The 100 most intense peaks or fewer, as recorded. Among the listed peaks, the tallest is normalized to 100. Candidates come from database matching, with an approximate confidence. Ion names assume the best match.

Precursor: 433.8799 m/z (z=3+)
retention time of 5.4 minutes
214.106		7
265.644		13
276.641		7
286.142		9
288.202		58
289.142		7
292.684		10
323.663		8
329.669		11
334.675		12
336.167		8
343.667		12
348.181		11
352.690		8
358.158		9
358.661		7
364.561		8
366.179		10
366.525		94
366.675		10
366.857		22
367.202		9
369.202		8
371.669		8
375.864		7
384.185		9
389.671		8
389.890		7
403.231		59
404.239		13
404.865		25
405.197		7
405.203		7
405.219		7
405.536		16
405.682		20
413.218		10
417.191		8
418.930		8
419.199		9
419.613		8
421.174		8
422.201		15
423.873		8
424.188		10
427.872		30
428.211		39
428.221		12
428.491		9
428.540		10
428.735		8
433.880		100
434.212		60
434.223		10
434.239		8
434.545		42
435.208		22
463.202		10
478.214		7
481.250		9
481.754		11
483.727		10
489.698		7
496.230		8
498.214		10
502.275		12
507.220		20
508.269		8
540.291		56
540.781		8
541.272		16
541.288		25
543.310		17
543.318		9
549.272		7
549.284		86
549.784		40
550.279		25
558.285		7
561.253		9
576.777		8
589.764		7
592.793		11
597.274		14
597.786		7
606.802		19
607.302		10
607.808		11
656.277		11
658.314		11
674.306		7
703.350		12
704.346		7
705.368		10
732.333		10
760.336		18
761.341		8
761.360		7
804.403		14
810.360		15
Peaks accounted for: 288.202 y2 | 343.667 y5-NH3(2+) | 366.179 int HDL | 366.525 y8(3+) | 366.857 y8(3+) iso1 | 371.669 b6-H2O(2+) | 403.231 y3 | 404.865 y9(3+) | 405.197 y9(3+) iso1 | 405.203 y9(3+) iso1 | 427.872 parent-H2O(3+) | 428.211 parent-NH3(3+) | 433.880 parent(3+) | 434.212 parent(3+) iso1 | 434.545 parent(3+) iso2 | 478.214 b4-H2O | 496.230 b4 | 540.291 y4 | 540.781 y8-NH3(2+) | 549.284 y8(2+) | 549.784 y8(2+) iso1 | 597.274 b5 | 597.786 y9-H2O(2+) | 606.802 y9(2+) | 607.302 y9(2+) iso1 | 607.808 y9(2+) iso2 | 703.350 y5 | 760.336 b6 | 761.341 b6 iso1 | 804.403 y6
Matches:
- SDHRTYHDLR	99%
PTMs: none
Elemental formula: C54H82N20O18
Theoretical neutral mass: 1298.6116 Da
Mass error: +4.8 ppm
Explained intensity: 55%
Bonds covered: 7 of 9
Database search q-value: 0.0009
Precursor neutral mass: 1298.618 Da

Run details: The specimen is from Mus musculus. Recorded for this sample: material: kidney; extract: endogenous peptide extract. Prep note: protease digestion skipped. Spectrometer: timsTOF HT.